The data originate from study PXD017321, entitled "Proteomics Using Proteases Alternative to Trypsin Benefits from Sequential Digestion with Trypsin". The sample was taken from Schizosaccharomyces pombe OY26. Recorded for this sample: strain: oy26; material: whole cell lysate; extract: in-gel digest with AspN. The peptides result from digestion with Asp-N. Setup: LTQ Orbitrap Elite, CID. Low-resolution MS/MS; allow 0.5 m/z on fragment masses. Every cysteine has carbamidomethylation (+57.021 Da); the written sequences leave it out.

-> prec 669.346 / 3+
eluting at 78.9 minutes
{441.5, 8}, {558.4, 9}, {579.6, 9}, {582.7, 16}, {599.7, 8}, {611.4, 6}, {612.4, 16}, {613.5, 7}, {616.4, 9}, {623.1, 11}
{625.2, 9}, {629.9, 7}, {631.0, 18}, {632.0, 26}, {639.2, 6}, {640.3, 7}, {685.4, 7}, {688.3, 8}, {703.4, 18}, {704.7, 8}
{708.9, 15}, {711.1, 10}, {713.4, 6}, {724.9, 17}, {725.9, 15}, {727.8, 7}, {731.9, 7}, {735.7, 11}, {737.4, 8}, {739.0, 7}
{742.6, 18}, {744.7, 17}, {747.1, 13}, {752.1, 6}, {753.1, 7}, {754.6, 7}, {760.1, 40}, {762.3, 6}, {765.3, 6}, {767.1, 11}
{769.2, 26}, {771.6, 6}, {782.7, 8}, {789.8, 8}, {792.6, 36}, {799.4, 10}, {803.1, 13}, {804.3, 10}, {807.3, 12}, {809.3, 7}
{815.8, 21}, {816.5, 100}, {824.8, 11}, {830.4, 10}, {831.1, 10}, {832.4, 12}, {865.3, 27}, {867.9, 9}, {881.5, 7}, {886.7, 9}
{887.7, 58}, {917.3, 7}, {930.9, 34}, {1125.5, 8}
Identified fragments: y5 at 558.4, y7 at 881.5, y15(2+) at 867.9, b5 at 616.4, b6 at 703.4, b10 at 1125.5, b11(2+) at 632.0, b12(2+) at 724.9, b13(2+) at 760.1, b14(2+) at 824.8, b16(2+) at 930.9, b6-H2O at 685.4
Suggested sequence: DRCLASPPVEHWAKVLQ
Estimated probability: 0.99
Molecular formula: C89H140N26O25S; Calculated mass: 2005.0204 Da; Matched intensity: 22%; Backbone bonds with an ion: 9 of 16; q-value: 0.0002; Source protein: Putative alpha,alpha-trehalose-phosphate synthase [UDP-forming] 106 kDa subunit (SPAC2E11.16c, O14081); Position in protein: 434-450; Organism: Schizosaccharomyces pombe; Measured neutral mass: 2005.016 Da; Order taken from the database: D1-R2, C3-A5, P7-E10, V15-L16